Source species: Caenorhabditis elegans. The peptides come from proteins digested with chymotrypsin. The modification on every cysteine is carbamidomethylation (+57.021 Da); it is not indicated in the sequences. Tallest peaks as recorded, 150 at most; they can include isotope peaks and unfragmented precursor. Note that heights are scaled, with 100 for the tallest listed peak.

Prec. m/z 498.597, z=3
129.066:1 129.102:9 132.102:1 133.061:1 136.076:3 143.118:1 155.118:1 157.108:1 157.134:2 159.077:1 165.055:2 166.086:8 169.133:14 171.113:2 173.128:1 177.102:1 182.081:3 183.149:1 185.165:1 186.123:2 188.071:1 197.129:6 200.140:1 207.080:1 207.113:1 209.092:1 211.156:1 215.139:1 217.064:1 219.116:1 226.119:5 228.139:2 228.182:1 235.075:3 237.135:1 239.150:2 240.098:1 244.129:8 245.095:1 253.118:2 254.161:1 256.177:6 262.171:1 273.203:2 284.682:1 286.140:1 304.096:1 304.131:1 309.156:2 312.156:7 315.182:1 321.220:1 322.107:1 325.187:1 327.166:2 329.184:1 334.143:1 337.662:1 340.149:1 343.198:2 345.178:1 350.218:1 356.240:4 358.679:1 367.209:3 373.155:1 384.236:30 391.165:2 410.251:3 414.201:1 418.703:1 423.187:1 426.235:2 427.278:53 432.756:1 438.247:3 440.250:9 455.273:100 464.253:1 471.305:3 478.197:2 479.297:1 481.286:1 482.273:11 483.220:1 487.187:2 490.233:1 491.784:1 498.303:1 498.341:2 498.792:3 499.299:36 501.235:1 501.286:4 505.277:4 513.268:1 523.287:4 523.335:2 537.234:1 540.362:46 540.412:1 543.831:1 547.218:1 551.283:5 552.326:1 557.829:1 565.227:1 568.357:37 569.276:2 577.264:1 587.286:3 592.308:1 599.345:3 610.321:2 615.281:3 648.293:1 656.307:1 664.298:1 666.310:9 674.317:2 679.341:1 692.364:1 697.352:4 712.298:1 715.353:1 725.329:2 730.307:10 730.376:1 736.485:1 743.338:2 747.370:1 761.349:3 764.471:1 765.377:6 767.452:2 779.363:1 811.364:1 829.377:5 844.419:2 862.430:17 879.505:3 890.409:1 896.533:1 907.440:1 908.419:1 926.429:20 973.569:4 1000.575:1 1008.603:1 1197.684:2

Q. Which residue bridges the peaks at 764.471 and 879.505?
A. The spacing comes out at 115.034. That corresponds to aspartate (D), residue mass 115.027.

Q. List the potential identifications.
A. RVQAIPVDKM(+15.99)SSF
ID confidence: high

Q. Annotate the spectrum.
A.
y1	166.086
internal-PV-28	169.133
internal-PV	197.129
internal-M(+15.99)S-28	207.080
internal-M(+15.99)S-18	217.064
b4^2	228.139
a2	228.182
internal-M(+15.99)S	235.075
b2-17	239.150
internal-DK	244.129
y2	253.118
b2	256.177
b5^2	284.682
internal-M(+15.99)SS-18	304.096
internal-PVD	312.156
internal-M(+15.99)SS	322.107
y3	340.149
internal-VDK	343.198
a3	356.240
b3-17	367.209
b3	384.236
internal-DKM(+15.99)	391.165
y4-64	423.187
a4	427.278
b4-17	438.247
internal-PVDK	440.250
b4	455.273
internal-DKM(+15.99)S	478.197
y4	487.187
internal-VDKM(+15.99)	490.233
a5	540.362
y5-64	551.283
b5	568.357
internal-PVDKM(+15.99)	587.286
y5	615.281
y6-64	666.310
internal-PVDKM(+15.99)S	674.317
y6-18	712.298
y6	730.307
a7	736.485
b7	764.471
y7-64	765.377
y7-18	811.364
y7	829.377
y8-64	862.430
b8	879.505
y8-18	908.419
y8	926.429

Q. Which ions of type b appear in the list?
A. b2, b3, b4, b5, b7 and b8.

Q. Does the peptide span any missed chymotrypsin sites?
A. Missed sites: 0.